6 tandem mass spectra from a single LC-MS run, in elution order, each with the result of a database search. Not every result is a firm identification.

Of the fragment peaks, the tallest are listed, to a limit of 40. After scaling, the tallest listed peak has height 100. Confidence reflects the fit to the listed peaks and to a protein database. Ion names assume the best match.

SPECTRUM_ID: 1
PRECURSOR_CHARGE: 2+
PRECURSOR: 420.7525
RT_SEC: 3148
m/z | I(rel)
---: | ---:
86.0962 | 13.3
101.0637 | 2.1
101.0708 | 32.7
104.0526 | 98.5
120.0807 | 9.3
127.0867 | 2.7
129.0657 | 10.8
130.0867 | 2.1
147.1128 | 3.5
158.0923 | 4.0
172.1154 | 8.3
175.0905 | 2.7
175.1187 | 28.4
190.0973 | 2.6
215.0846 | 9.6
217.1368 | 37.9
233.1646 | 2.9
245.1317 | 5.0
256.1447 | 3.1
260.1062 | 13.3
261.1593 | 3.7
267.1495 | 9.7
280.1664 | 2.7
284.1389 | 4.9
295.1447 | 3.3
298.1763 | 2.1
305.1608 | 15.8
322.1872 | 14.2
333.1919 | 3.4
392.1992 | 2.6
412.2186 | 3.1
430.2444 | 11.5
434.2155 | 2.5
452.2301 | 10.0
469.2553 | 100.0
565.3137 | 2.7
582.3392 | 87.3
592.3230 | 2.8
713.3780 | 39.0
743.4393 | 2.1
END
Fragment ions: 147.1128 y1; 333.1919 y2; 430.2444 y3; 743.4393 y6; 298.1763 b3; 130.0867 y1-NH3; 280.1664 b3-H2O; 86.0962 immonium L/I
Suggested sequence: PSLLPWK - 65%

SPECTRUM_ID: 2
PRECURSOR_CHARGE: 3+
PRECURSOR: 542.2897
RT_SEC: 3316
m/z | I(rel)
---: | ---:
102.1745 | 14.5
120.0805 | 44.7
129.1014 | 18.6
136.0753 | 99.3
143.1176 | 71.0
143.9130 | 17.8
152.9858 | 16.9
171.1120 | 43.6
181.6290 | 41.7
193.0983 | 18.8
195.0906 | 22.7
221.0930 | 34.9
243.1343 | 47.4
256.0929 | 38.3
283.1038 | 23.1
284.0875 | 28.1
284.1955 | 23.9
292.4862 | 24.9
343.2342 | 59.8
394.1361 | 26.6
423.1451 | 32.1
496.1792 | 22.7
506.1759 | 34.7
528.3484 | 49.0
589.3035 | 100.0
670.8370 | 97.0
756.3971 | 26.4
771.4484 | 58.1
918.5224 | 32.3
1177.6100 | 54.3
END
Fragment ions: 343.2342 y3; 528.3484 y5; 771.4484 y7; 918.5224 y8; 1177.6100 y11; 589.3035 y11++; 670.8370 y12++; 171.1120 b2; 284.1955 b3; 129.1014 y1-H2O; 143.1176 a2; 193.0983 int YG-CO; 221.0930 int YG; 120.0805 immonium F; 136.0753 immonium Y
Suggested sequence: LGIYGSDFGWGKPVK with an M+1 precursor - 99%
Bond coverage: 7 of 14
Residues the ladder does not order: L1-G2, G5-D7, G9-W10, G11-K12, P13-K15

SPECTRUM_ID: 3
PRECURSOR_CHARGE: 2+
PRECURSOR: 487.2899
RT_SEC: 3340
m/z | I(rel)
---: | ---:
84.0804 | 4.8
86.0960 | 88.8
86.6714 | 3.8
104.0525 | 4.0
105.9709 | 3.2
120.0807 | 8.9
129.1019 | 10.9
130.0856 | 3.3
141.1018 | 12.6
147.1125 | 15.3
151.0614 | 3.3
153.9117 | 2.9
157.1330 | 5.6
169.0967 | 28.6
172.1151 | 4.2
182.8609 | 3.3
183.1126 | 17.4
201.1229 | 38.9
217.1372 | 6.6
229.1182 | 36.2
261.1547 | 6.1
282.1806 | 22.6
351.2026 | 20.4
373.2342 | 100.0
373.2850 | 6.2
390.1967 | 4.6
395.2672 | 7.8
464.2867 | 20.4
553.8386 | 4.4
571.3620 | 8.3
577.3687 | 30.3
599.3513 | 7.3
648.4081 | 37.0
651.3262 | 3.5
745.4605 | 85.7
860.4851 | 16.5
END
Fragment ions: 147.1125 y1; 351.2026 y3; 464.2867 y4; 577.3687 y5; 648.4081 y6; 745.4605 y7; 373.2342 y7++; 860.4851 y8; 229.1182 b2; 129.1019 y1-H2O; 130.0856 y1-NH3; 201.1229 a2; 141.1018 int PA-CO; 169.0967 int PA; 282.1806 int PAL; 395.2672 int PALL; 599.3513 int PALLGF; 84.0804 immonium K-NH3; 86.0960 immonium L/I; 120.0807 immonium F
Suggested sequence: IDPALLGFK - 99%
Bond coverage: 7 of 8
Residues the ladder does not order: G7-F8

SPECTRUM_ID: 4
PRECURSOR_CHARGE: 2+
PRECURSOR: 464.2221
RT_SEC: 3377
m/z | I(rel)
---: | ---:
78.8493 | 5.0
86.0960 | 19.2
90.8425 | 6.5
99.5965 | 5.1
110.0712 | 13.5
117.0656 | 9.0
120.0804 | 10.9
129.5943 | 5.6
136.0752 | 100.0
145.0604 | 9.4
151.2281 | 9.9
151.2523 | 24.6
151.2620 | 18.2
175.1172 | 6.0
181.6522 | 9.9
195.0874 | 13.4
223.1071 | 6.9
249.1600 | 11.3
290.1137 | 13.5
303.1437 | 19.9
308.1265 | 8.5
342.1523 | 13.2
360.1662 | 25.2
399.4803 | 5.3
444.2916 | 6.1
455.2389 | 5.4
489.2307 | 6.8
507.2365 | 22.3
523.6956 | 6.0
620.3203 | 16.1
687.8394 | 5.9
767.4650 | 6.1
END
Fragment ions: 303.1437 y2; 360.1662 y3; 507.2365 y4; 620.3203 y5; 145.0604 b2; 308.1265 b3; 290.1137 b3-H2O; 117.0656 a2; 195.0874 int GH; 455.2389 int LFGH; 86.0960 immonium L/I; 110.0712 immonium H; 120.0804 immonium F; 136.0752 immonium Y
Suggested sequence: GSYLFGHF - 99%
Bond coverage: 5 of 7
Residues the ladder does not order: G1-S2, H7-F8

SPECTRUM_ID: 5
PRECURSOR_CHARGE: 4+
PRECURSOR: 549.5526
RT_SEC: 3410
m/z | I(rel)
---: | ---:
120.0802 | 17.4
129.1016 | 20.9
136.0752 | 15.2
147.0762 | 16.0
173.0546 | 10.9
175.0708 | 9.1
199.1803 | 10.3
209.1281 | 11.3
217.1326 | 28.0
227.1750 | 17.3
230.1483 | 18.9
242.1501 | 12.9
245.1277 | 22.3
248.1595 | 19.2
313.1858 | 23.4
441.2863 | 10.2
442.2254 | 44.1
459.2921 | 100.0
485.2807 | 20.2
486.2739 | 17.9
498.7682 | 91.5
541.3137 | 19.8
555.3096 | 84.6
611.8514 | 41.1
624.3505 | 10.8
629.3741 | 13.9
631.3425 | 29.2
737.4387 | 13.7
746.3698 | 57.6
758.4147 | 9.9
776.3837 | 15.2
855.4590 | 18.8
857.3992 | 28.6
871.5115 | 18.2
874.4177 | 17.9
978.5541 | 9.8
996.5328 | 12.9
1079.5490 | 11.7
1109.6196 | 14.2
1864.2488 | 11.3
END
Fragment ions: 459.2921 y4; 230.1483 y4++; 631.3425 y6; 746.3698 y7; 874.4177 y8; 855.4590 y15++; 245.1277 b2; 486.2739 b4; 442.2254 b7++; 996.5328 b8; 498.7682 b8++; 1109.6196 b9; 555.3096 b9++; 611.8514 b10++; 129.1016 y1-H2O; 441.2863 y4-H2O; 857.3992 y8-NH3; 217.1326 a2; 173.0546 int DG; 199.1803 int LI-CO; 227.1750 int LI; 242.1501 int LQ; 313.1858 int PSK; 624.3505 int PYHLI; 737.4387 int PYHLII; 120.0802 immonium F; 136.0752 immonium Y
Suggested sequence: PFLQPYHLIIVQDGDPSKK - 99%
Bond coverage: 10 of 18
Protein's organism: Arabidopsis thaliana
Residues the ladder does not order: P1-F2, L3-Q4, P5-H7, G14-D15, P16-K19

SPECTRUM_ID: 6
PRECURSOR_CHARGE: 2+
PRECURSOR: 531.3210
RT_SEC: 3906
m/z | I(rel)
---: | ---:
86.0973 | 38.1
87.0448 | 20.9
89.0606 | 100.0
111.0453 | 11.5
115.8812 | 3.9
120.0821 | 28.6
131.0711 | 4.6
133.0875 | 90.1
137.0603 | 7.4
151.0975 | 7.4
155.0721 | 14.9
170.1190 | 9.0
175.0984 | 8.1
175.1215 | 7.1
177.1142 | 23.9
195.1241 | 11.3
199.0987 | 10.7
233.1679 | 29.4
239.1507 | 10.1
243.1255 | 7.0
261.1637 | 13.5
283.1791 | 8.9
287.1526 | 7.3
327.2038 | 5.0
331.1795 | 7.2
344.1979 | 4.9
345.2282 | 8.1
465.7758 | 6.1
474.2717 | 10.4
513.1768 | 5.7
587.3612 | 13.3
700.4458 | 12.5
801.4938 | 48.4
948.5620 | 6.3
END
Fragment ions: 175.1215 y1; 345.2282 y3; 474.2717 y4; 587.3612 y5; 700.4458 y6; 801.4938 y7; 948.5620 y8; 261.1637 b2; 465.7758 y8-H2O++; 344.1979 b3-H2O; 233.1679 a2; 86.0973 immonium L/I; 120.0821 immonium F
Suggested sequence: IFTLIEGLR - 99%
Bond coverage: 7 of 8
Protein's organism: Arabidopsis thaliana
Residues the ladder does not order: G7-L8

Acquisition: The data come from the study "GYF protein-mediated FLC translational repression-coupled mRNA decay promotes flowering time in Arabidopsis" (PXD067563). Taxonomy: Arabidopsis thaliana. Seedling protein extract pulled down with GFP-Trap agarose, on-bead trypsin digestion, C18 ZipTip desalting, LC-MS/MS on Orbitrap Eclipse. Sample details: material: seedlings; time: 1 week old; genotype: gyf-1 complemented with pGYF1-GYF1-GFP; treatment: GFP-Trap pull-down; extract: GFP-Trap immunoprecipitate, on-bead digest. Digestion: trypsin. The instrument in this experiment was Orbitrap Eclipse; ions were fragmented by HCD.